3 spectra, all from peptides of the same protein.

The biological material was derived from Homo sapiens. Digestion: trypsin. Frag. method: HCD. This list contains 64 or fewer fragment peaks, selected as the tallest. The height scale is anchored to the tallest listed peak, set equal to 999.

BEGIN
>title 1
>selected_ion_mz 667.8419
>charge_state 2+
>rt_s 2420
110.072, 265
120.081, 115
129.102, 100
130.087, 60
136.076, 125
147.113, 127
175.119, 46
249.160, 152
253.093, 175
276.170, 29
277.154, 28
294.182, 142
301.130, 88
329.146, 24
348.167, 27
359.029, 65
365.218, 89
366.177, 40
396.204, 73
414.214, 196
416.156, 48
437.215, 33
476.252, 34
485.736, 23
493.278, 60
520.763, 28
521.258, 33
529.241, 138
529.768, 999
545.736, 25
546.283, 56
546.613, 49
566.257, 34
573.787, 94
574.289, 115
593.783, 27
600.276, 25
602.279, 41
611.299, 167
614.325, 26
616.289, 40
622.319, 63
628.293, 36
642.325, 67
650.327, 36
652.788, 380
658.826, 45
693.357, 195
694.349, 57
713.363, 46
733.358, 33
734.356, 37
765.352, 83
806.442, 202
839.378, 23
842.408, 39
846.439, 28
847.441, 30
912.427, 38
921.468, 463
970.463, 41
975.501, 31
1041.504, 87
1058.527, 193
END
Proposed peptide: LYHDIAQ(deam)QAFK
Conf.: 99%
What each peak is: y1 at 147.113; y2 at 294.182; y3 at 365.218; y4 at 493.278; y5 at 622.319; y6 at 693.357; y7 at 806.442; y8 at 921.468; y9 at 1058.527; y9++ at 529.768; y10++ at 611.299; b2 at 277.154; b3 at 414.214; b4 at 529.241; b5 at 642.325; b6 at 713.363; b7 at 842.408; b8 at 970.463; b8++ at 485.736; b9 at 1041.504; b9++ at 521.258; y1-H2O at 129.102; y1-NH3 at 130.087; y2-H2O at 276.170; y4-NH3 at 476.252; y9-H2O++ at 520.763; b3-H2O at 396.204; a2 at 249.160; HD internal at 253.093; YH internal at 301.130; AQ(deam)Q internal at 329.146; HDI internal at 366.177; YHD internal at 416.156; HDIA internal at 437.215; imm(H) at 110.072; imm(F) at 120.081; imm(Y) at 136.076

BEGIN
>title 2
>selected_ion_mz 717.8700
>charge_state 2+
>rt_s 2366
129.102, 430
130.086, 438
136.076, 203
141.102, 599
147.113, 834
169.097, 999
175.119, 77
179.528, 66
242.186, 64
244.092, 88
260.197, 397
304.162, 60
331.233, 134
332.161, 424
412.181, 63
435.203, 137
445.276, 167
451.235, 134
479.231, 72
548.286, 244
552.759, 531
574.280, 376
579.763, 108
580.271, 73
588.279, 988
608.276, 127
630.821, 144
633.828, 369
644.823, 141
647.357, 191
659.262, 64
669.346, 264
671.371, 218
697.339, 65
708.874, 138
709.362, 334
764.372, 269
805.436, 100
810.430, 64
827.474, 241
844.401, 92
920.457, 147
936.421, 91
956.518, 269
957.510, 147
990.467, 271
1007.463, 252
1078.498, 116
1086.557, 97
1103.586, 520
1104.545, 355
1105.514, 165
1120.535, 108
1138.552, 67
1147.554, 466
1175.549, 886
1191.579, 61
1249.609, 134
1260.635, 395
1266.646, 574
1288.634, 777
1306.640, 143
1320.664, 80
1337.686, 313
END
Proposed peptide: PAYFQ(deam)RPENALK
Conf.: 99%
What each peak is: y1 at 147.113; y2 at 260.197; y3 at 331.233; y4 at 445.276; y6 at 671.371; y7 at 827.474; y8 at 956.518; y9 at 1103.586; y10 at 1266.646; y10++ at 633.828; y11 at 1337.686; y11++ at 669.346; b2 at 169.097; b3 at 332.161; b4 at 479.231; b5 at 608.276; b6 at 764.372; b8 at 990.467; b9++ at 552.759; b10 at 1175.549; b10++ at 588.279; b11 at 1288.634; b11++ at 644.823; y1-H2O at 129.102; y1-NH3 at 130.086; y2-H2O at 242.186; y9-NH3 at 1086.557; y11-NH3 at 1320.664; b7-NH3 at 844.401; b10-NH3++ at 579.763; a2 at 141.102; a3 at 304.162; a4 at 451.235; a10 at 1147.554; a11 at 1260.635; precursor-H2O++ at 708.874; precursor-NH3++ at 709.362; EN internal at 244.092; PENA internal at 412.181; imm(Y) at 136.076

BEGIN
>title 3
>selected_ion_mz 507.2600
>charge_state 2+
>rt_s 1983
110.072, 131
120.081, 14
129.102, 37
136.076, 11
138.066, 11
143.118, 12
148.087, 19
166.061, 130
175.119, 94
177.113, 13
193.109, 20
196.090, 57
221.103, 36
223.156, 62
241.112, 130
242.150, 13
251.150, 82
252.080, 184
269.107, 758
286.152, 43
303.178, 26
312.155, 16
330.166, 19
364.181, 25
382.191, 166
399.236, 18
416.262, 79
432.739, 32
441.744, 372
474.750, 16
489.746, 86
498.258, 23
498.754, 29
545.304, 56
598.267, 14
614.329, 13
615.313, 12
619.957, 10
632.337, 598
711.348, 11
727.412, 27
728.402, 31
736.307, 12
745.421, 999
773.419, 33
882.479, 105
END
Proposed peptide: MHLSQ(deam)IQR
Conf.: 90%
What each peak is: y1 at 175.119; y2 at 303.178; y3 at 416.262; y4 at 545.304; y5 at 632.337; y6 at 745.421; y7 at 882.479; y7++ at 441.744; b2 at 269.107; b3 at 382.191; b5 at 598.267; b6 at 711.348; y2-NH3 at 286.152; y3-NH3 at 399.236; y5-H2O at 614.329; y5-NH3 at 615.313; y6-H2O at 727.412; y7-H2O++ at 432.739; b3-H2O at 364.181; a2 at 241.112; precursor-H2O++ at 498.258; precursor-NH3++ at 498.754; HL-CO internal at 223.156; IQ internal at 242.150; HL internal at 251.150; LSQ(deam)-H2O internal at 312.155; LSQ(deam) internal at 330.166; imm(H) at 110.072

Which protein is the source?
Eukaryotic translation initiation factor 3 subunit A (EIF3A, Q14152).

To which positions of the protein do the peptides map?
PAYFQRPENALK (2-13), LYHDIAQQAFK (173-183), MHLSQIQR (203-210).

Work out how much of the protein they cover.
Coverage: 31 of 1382 residues, 2%.